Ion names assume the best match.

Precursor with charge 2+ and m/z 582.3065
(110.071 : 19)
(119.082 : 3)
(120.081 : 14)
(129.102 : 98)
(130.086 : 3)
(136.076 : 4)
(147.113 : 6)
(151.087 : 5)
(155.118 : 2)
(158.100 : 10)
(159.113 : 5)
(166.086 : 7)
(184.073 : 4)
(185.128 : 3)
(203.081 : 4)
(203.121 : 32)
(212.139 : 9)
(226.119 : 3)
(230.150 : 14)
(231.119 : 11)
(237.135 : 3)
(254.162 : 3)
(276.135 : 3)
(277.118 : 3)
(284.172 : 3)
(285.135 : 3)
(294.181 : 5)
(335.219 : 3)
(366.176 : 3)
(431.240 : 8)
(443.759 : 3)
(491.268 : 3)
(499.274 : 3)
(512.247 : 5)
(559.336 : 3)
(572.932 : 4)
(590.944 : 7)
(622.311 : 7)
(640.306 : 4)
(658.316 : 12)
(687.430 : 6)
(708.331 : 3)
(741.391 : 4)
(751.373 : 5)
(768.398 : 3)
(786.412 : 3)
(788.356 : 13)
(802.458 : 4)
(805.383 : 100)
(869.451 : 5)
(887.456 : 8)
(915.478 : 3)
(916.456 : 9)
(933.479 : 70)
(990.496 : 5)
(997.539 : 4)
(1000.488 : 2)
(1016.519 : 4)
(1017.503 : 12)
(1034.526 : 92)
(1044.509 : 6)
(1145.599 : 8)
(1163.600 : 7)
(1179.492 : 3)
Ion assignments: 110.071 imm H, 120.081 imm F, 129.102 y1-H2O+, 130.086 y1-NH3+, 147.113 y1+, 203.121 a2+, 231.119 b2+, 294.181 y2+, 431.240 y3+, 559.336 y4+, 687.430 y5+, 802.458 y6+, 1017.503 b8+, 1163.600 parent+
Best candidate: MVMDKKHFK
Match confidence: 99%
Could also be: -
Calculated monoisotopic mass: 1162.5991 Da
Share of listed intensity explained: 31%
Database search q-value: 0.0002
Neutral mass: 1162.598 Da
Residues the ladder does not order: M1-V2
Likely also present: KTKPREEQF, charge 2, m/z 581.81; its peaks: 166.086 y1+, 230.150 b2+, 708.331 y5+, 805.383 y6+, 933.479 y7+, 997.539 b8+, 1034.526 y8+

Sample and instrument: Species sampled: Homo sapiens. Experimental condition: material: lung tumor tissue; clinical group: non-small cell lung carcinoma; extract: MHC class I immunoprecipitation (W6/32), eluted peptides. Protease digestion: not performed. Acquisition was done on orbitrap.